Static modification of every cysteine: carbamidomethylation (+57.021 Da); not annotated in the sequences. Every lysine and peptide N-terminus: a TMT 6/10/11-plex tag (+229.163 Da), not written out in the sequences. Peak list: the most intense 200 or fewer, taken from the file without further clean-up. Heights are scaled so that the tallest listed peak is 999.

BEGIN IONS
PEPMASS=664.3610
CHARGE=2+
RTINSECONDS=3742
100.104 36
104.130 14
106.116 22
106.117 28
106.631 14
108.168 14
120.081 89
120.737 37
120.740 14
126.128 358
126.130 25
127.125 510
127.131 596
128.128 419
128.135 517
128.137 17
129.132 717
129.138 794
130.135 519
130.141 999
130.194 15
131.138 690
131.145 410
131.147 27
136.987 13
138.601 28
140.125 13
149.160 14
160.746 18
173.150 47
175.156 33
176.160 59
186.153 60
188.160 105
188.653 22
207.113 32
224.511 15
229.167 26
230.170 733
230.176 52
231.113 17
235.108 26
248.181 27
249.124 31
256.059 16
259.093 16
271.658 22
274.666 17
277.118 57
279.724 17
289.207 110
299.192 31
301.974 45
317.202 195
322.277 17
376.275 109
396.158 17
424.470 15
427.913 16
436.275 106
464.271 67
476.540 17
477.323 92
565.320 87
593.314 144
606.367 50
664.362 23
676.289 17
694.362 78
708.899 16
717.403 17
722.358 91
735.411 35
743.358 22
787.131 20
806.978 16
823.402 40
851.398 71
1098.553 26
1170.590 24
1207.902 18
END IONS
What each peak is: 376.275 -> y1, 477.323 -> y2, 606.367 -> y3, 735.411 -> y4, 317.202 -> b1, 464.271 -> b2, 593.314 -> b3, 722.358 -> b4, 851.398 -> b5, 717.403 -> y4-H2O, 289.207 -> a1, 436.275 -> a2, 565.320 -> a3, 694.362 -> a4, 823.402 -> a5, 664.362 -> p++, 120.081 -> imm(F), 230.170 -> tag ion, 126.128 -> tag reporter, 126.130 -> tag reporter, 127.125 -> tag reporter, 127.131 -> tag reporter, 128.128 -> tag reporter, 128.135 -> tag reporter, 128.137 -> tag reporter, 129.132 -> tag reporter, 129.138 -> tag reporter, 130.135 -> tag reporter, 130.141 -> tag reporter, 131.138 -> tag reporter, 131.145 -> tag reporter, 131.147 -> tag reporter
Call: SFEEETK, very high
PTMs: only the fixed ones
Molecular formula: C53[13C]8H96N10[15N]2O20
Monoisotopic mass: 1326.7073 Da
Error: +0.1 ppm
Intensity explained: 87%
Bond coverage: 6 of 6
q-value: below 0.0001
Neutral mass: 1326.707 Da

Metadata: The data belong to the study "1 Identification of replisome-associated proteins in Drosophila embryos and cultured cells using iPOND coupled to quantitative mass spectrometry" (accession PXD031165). Material from Drosophila melanogaster was analysed. iPOND (isolation of proteins on nascent DNA) coupled to TMT quantitative proteomics was used to identify replication fork-associated proteins in post-MZT Drosophila embryos and cultured S2 cells. EdU pulse-labelled samples were compared with thymidine chase controls across biological replicates multiplexed in one TMT experiment per system. Sample conditions: material: whole embryos; time: 3-5 h after egg laying (post-MZT); extract: iPOND streptavidin pull-down of EdU-labelled nascent chromatin; multiplexed conditions: EdU pulse and thymidine chase replicates. Enzyme: trypsin. Fragmentation type: HCD.